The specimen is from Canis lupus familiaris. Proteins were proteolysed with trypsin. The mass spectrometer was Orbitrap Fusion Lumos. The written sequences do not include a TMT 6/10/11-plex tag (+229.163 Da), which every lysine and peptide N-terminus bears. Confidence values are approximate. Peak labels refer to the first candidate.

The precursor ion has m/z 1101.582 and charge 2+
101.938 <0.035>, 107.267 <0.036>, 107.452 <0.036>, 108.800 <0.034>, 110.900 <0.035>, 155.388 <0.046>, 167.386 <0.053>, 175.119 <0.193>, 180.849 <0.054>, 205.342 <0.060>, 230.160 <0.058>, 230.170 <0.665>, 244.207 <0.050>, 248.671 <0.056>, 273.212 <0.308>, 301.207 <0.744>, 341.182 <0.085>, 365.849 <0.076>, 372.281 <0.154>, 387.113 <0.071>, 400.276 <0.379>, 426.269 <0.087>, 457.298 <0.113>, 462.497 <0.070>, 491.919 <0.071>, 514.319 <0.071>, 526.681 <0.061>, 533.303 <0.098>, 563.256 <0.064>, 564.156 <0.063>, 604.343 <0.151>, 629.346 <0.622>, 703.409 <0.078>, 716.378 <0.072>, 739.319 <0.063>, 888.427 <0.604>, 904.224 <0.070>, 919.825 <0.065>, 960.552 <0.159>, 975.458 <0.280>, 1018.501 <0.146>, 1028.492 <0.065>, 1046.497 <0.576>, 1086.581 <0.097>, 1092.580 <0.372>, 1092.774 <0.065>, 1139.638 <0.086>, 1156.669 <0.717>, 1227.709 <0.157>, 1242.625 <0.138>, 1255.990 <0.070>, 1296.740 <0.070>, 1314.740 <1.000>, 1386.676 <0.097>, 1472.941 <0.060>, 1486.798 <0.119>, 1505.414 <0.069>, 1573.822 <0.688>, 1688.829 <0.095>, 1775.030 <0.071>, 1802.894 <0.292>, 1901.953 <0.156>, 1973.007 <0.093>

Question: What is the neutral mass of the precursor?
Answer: The expression (m/z − 1.00728) × 2 evaluates to 2201.149 Da.

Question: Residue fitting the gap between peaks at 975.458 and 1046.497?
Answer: Between the peaks lies a gap of 71.039, matching alanine (A), for which the residue mass is 71.037.

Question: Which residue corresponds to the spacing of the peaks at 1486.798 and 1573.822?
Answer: The distance between the peaks is 87.024, which fits the residue mass of serine (S), 87.032.

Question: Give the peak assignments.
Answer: 175.119 y1; 533.303 y5; 604.343 y6; 703.409 y7; 960.552 y10; 1156.669 y12; 1227.709 y13; 1314.740 y14; 1486.798 y16; 1573.822 y17; 1802.894 y20; 1901.953 y21; 301.207 b1; 400.276 b2; 457.298 b3; 514.319 b4; 629.346 b5; 716.378 b6; 888.427 b8; 975.458 b9; 1046.497 b10; 1242.625 b12; 1386.676 b14; 1139.638 y12-NH3; 1296.740 y14-H2O; 1028.492 b10-H2O; 273.212 a1; 372.281 a2; 1018.501 a10; 1092.580 p-H2O++; 341.182 PVSG internal; 230.170 tag ion

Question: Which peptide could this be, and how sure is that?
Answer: AVGGDSGDSAPVSGIVAGSLTR 0.99

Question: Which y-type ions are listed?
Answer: y1, y5, y6, y7, y10, y12, y13, y14, y16, y17, y20 and y21.

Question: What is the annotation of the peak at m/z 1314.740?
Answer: The m/z 1314.740 peak is y14, meaning the last 14 residues (SAPVSGIVAGSLTR), charge 1+.

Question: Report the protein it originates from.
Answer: Protein transport protein sec16 (SEC16A, A0A8I3RUA0), residues 894 to 915; number of other genes with the same peptide: 1.